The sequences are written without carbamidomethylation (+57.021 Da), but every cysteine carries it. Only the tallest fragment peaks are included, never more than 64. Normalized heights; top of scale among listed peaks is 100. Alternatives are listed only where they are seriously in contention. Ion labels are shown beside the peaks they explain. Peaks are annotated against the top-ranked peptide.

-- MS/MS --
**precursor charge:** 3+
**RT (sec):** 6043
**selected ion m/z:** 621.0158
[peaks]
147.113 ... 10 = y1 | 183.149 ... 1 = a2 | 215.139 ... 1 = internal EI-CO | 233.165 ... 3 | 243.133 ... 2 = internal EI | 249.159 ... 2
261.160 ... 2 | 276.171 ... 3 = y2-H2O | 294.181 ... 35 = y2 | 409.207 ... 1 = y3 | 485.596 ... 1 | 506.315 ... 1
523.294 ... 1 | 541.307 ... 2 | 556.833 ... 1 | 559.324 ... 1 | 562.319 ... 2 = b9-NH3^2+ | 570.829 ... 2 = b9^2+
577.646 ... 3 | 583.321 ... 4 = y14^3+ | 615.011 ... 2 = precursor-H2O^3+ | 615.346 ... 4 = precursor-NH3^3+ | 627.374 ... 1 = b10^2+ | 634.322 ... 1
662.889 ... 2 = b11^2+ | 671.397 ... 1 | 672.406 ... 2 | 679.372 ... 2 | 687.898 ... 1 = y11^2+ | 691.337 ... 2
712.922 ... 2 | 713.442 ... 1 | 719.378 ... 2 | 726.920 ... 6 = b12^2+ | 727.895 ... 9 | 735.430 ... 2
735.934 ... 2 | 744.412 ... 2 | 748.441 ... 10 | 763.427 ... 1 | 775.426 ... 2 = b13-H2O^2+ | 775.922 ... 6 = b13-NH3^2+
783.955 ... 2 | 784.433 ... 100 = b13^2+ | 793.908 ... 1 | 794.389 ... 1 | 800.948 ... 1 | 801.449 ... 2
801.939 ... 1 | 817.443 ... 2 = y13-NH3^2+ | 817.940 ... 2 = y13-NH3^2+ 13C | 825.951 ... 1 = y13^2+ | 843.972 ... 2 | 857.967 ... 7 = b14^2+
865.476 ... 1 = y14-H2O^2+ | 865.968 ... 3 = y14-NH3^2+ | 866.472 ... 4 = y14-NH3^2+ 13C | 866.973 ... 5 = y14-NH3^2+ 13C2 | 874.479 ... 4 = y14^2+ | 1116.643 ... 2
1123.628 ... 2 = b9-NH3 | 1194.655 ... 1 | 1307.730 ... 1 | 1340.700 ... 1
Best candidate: LPFQ[Deamidated]RLVREIAQDFK (0.99)
Mods: deamidation on Q4; Chemical formula: C86H137N23O23; Explained intensity: 74%; Cleavages seen: 9 of 14; Measured neutral mass: 1860.026 Da; Order taken from the database: F3-Q4, R5-E9

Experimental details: The sample under study is from Homo sapiens. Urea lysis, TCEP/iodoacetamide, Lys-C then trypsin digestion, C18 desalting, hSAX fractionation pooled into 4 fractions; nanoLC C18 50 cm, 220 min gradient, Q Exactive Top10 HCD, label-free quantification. Protein cleavage by trypsin. MS2 fragmentation method: HCD.